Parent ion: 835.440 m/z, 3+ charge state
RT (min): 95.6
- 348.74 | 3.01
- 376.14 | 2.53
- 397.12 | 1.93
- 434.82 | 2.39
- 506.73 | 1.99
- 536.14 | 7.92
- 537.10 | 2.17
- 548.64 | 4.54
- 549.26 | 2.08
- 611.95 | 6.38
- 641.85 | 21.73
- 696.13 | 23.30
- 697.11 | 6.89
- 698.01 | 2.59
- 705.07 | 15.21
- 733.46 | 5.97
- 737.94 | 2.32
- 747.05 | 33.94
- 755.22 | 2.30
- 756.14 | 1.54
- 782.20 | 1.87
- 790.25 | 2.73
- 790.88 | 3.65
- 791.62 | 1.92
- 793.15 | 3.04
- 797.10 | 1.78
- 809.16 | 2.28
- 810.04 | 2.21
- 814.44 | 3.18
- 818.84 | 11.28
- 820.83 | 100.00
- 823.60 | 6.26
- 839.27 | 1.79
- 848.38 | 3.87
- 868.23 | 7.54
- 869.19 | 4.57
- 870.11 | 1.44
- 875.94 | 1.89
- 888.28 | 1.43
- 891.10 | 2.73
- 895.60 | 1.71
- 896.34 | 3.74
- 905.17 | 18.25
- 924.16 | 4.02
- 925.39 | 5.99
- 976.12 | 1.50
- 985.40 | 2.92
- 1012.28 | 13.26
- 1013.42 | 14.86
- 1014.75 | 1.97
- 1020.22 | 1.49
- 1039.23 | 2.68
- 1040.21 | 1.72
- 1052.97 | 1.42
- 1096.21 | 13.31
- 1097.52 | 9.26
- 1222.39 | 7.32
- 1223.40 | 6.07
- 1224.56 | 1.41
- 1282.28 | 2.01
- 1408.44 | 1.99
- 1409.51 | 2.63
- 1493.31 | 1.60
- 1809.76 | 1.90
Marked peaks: 376.14 [y1+], 536.14 [y2+], 696.13 [y3+], 809.16 [y4+], 924.16 [y5+], 1039.23 [y6+], 1096.21 [y7+], 548.64 [y7++], 1282.28 [y8+], 641.85 [y8++], 747.05 [y10++], 790.25 [y11++], 818.84 [y12++], 755.22 [b5+], 868.23 [b6+], 925.39 [b7+], 1012.28 [b8+], 1222.39 [b10+], 611.95 [b10++], 705.07 [b11++], 733.46 [b12++], 790.88 [b13++], 848.38 [b14++], 905.17 [b15++], 537.10 [y2+ M+1], 697.11 [y3+ M+1], 869.19 [b6+ M+1], 1040.21 [y6+ M+1], 1223.40 [b10+ M+1]
Plausible peptides:
- [TMT6plex]-IGIQNLGSPLWGDDIC[Carbamidomethyl]C[Carbamidomethyl]K[TMT6plex] [very strong, 99%]
Formula: C104[13C]8H180N26[15N]2O32S2; Monoisotopic mass: 2503.2969 Da; Cleavages seen: 12 of 17; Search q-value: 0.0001; From protein: Elongator complex protein 4 (Elp4, Q9ER73); Measured neutral mass: 2503.298 Da; Residues whose order the peaks leave open: I1-N5, P9-L10

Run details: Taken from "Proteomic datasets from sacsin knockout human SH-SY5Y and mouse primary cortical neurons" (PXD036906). The sample was prepared from Mus musculus. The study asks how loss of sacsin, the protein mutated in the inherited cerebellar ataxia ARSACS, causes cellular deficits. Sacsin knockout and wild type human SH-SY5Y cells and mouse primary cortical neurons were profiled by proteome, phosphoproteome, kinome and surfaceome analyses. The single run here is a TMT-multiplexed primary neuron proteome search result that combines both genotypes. The protease here was trypsin. Precursors were fragmented using CID. Fragment masses are of low resolution, good to about 0.5 m/z.